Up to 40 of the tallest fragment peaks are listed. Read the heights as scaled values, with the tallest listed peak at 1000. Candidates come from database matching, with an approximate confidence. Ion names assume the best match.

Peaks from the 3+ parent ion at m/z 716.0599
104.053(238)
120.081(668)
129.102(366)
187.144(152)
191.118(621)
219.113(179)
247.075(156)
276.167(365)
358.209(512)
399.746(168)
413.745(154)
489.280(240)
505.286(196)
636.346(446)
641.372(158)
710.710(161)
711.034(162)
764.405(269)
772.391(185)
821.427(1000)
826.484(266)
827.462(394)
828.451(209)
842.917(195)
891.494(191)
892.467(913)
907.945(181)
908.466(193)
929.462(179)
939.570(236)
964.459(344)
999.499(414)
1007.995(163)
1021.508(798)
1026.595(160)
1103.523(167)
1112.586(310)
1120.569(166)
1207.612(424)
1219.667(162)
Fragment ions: 489.28 is y4, 636.35 is y5, 764.41 is y6, 821.43 is y7, 892.47 is y8, 1021.51 is y9, 1120.57 is y10, 1207.61 is y11, 129.10 is b2^2+, 826.48 is b7, 413.75 is b7^2+, 939.57 is b8, 1026.60 is b9, 358.21 is y3-NH3, 505.29 is b9-NH3^2+, 120.08 is immonium F
Putative IDs:
- KKLDNNLLSVEAGQFNSLR 99%
Mods: none | Formula: C93H156N28O30 | Share of listed intensity explained: 55% | Bonds covered: 10 of 18 | Source protein: TonB-dependent receptor (Celly_3126, F0RDY8) | Protein positions: 226-244 | Neutral mass: 2145.158 Da | Residues whose order the peaks leave open: L3-L7, N16-R19

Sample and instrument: Species listed for the study: Cellulophaga lytica and Pseudosulfitobacter pseudonitzschiae. The sample: material: cells from agar colonies; medium: RMAR agar (1.2% agar). Peptides were generated by digestion with trypsin. Instrument = Orbitrap Exploris 480; fragmentation = HCD.